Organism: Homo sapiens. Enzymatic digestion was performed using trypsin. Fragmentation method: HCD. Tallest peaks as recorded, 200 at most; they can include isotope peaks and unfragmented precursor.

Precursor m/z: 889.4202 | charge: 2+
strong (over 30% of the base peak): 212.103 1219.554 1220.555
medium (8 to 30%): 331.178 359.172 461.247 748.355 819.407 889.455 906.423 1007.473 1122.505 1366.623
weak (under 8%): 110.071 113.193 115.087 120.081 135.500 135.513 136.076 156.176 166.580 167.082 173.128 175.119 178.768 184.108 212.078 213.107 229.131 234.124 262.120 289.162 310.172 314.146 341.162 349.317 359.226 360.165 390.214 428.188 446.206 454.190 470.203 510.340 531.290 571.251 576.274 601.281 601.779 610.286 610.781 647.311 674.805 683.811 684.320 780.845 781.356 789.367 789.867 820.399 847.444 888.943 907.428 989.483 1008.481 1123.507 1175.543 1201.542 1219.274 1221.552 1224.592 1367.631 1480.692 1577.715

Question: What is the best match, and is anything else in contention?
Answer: SLPNFPN(deam)TSATAN(deam)ATGGR
Match confidence: confident
Close rivals: none close

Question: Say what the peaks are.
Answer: [(120.08, "imm F"), (173.13, "a2"), (175.12, "y1"), (184.11, "int(PN-CO)"), (212.10, "int(PN)"), (213.11, "int(PN) M+1"), (234.12, "int(NF-CO)"), (262.12, "int(NF)"), (289.16, "y3"), (359.17, "int(PNF)"), (390.21, "y4"), (461.25, "y5"), (571.25, "int(PNFPN(deam))"), (576.27, "y6"), (601.28, "y13-H2O(2+)"), (601.78, "y13-NH3(2+)"), (610.29, "y13(2+)"), (647.31, "y7"), (674.81, "y14-H2O(2+)"), (683.81, "y14(2+)"), (748.36, "y8"), (780.85, "y16-NH3(2+)"), (789.37, "y16(2+)"), (789.87, "y16(2+) M+1"), (819.41, "y9"), (906.42, "y10"), (907.43, "y10 M+1"), (989.48, "y11-H2O"), (1007.47, "y11"), (1008.48, "y11 M+1"), (1122.51, "y12"), (1123.51, "y12 M+1"), (1201.54, "y13-H2O"), (1219.55, "y13"), (1220.56, "y13 M+1"), (1221.55, "y13 M+2"), (1366.62, "y14"), (1367.63, "y14 M+1"), (1480.69, "y15"), (1577.72, "y16")]

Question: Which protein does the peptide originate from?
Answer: Peptidase inhibitor 16 (PI16, Q6UXB8), residues 397 to 414.

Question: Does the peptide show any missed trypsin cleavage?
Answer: No missed cleavages.

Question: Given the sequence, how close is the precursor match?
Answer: Calculation gives m/z 889.4212, hence an error of -1.1 ppm.

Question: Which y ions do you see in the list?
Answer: y1, y3, y4, y5, y6, y7, y8, y9, y10, y11, y12, y13, y14, y15 and y16.